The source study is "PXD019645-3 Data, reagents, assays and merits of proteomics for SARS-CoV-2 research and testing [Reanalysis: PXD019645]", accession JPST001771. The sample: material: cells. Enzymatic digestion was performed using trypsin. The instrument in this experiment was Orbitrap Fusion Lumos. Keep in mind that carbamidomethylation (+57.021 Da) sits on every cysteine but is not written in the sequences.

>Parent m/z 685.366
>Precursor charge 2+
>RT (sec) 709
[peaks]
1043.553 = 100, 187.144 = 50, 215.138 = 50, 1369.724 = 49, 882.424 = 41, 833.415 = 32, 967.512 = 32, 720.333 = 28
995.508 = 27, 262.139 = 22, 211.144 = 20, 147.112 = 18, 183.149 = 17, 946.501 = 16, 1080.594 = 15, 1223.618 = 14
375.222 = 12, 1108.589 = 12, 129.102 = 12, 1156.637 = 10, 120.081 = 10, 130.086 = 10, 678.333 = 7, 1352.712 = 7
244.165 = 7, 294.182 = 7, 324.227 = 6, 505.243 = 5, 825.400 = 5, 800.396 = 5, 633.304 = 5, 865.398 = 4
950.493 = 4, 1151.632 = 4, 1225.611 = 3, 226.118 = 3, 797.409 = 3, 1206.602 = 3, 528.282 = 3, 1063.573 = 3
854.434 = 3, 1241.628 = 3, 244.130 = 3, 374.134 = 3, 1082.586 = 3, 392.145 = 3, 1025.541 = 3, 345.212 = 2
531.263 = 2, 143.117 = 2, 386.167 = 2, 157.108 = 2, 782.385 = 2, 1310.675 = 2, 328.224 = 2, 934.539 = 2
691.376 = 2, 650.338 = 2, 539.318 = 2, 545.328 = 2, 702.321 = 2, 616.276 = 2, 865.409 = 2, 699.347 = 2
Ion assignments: 147.112 y1 | 262.139 y2 | 375.222 y3 | 545.328 y5 | 531.263 b4 | 678.333 b5 | 825.400 b6 | 882.424 b7 | 995.508 b8 | 1108.589 b9 | 1223.618 b10 | 129.102 y1-H2O | 130.086 y1-NH3 | 244.130 y2-H2O | 865.398 b7-NH3 | 650.338 a5 | 797.409 a6 | 854.434 a7 | 967.512 a8 | 1080.594 a9 | 1369.724 precursor | 120.081 Imm-F
Top candidate: RPYNFFGILDK
Reliability: high
Mods: none
Chemical formula: C66H96N16O16
Precursor neutral mass: 1368.717 Da
Order taken from the database: R1-N4